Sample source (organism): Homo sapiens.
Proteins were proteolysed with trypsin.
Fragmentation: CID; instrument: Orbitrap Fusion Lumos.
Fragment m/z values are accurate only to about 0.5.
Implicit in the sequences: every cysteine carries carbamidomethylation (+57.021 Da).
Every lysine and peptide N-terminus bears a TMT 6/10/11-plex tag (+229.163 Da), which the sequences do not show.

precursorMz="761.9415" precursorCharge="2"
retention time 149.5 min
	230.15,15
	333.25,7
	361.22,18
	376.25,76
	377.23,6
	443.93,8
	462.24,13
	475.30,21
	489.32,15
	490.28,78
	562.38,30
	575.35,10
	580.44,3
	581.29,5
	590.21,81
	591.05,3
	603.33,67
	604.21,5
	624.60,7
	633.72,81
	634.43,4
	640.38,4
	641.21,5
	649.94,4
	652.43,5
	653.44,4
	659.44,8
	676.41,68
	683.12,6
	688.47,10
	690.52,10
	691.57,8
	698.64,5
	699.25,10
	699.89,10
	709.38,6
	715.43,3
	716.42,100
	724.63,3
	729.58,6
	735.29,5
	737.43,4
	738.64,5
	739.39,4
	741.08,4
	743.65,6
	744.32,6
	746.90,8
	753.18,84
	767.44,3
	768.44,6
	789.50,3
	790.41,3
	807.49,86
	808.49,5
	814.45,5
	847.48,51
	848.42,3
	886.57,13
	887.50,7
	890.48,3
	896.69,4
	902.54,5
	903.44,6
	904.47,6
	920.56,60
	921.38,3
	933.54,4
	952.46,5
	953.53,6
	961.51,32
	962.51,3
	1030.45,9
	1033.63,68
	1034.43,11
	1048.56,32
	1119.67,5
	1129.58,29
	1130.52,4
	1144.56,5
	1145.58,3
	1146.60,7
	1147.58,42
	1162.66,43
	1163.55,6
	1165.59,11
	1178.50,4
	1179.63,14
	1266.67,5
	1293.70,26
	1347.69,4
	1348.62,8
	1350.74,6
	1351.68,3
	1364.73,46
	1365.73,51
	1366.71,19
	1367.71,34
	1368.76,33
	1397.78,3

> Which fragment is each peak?
y1+: 376.25
y2+: 475.30
y3+: 562.38
y4+: 676.41
y5+: 807.49
y6+: 920.56
y7+: 1033.63
y8+: 1162.66
b1+: 361.22
b2+: 490.28
b3+: 603.33
b4+: 716.42
b5+: 847.48
b6+: 961.51
b7+: 1048.56
b8+: 1147.58
y4-NH3+: 659.44
y5-H2O+: 789.50
y5-NH3+: 790.41
y6-H2O+: 902.54
y6-NH3+: 903.44
b7-H2O+: 1030.45
b8-H2O+: 1129.58
a1+: 333.25
a2+: 462.24
a3+: 575.35
a4+: 688.47
a6+: 933.54
parent-H2O++: 753.18
y1+ 13C: 377.23
b3+ 13C: 604.21
y5+ 13C: 808.49
b5+ 13C: 848.42
y6+ 13C: 921.38
b6+ 13C: 962.51
y8+ 13C: 1163.55

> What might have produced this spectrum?
MELLMNSVK - 99%

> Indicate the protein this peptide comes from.
tRNA-uridine aminocarboxypropyltransferase 2 (DTWD2, Q8NBA8), residues 289 to 297.

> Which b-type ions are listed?
b1, b2, b3, b4, b5, b6, b7 and b8.

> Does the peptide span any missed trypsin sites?
There are none.

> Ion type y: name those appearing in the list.
y1, y2, y3, y4, y5, y6, y7 and y8.